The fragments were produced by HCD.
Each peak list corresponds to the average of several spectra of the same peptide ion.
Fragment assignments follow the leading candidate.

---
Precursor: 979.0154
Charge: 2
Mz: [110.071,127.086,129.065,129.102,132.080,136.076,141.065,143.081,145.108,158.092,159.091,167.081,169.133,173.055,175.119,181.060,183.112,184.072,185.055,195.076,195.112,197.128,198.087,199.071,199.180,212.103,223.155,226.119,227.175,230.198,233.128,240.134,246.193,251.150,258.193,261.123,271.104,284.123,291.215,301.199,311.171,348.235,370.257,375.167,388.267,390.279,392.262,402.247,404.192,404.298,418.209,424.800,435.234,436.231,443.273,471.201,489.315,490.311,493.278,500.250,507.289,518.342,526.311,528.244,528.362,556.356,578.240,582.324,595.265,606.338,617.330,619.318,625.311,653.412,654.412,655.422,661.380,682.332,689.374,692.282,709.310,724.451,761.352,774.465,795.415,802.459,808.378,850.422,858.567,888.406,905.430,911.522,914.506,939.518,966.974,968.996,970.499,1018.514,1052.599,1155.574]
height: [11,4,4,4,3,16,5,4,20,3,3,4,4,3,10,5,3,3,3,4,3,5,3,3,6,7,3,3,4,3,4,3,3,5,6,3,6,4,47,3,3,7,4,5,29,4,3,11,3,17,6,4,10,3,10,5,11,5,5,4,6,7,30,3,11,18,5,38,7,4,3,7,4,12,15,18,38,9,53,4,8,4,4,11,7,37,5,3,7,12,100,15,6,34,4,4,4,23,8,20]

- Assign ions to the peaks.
  * 175.119 = y1
* 435.234 = y3
* 595.265 = y4
* 709.310 = y5
* 808.378 = y6
* 905.430 = y7
* 1018.514 = y8
* 1155.574 = y9
* 850.422 = y14++
* 258.193 = b1
* 526.311 = b4
* 689.374 = b5
* 802.459 = b6
* 939.518 = b7
* 1052.599 = b8
* 158.092 = y1-NH3
* 418.209 = y3-NH3
* 578.240 = y4-NH3
* 692.282 = y5-NH3
* 888.406 = y7-NH3
* 230.198 = a1
* 661.380 = a5
* 774.465 = a6
* 911.522 = a7
* 970.499 = precursor-NH3++
* 169.133 = internal-PV-CO
* 197.128 = internal-PV
* 212.103 = internal-PN
* 223.155 = internal-LH-CO
* 233.128 = internal-PY-CO
* 251.150 = internal-LH
* 261.123 = internal-PY
* 311.171 = internal-PVN
* 375.167 = internal-PNY
* 471.201 = internal-PVNC[Carbamidomethyl]
* 625.311 = internal-PNYLH
* 110.071 = immonium H
* 136.076 = immonium Y
* 145.108 = cleaved tag
* 436.231 = y3 M+1

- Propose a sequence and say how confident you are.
  [iTRAQ4plex]-LGPNYLHIPVNC[Carbamidomethyl]PYR
Reliability: 99%
Also possible: nothing close

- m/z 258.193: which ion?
  You are looking at b1 at m/z 258.193, which corresponds to the first residue (L), charge 1+.

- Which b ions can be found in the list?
  b1, b4, b5, b6, b7 and b8.

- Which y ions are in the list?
  y1, y3, y4, y5, y6, y7, y8, y9 and y14.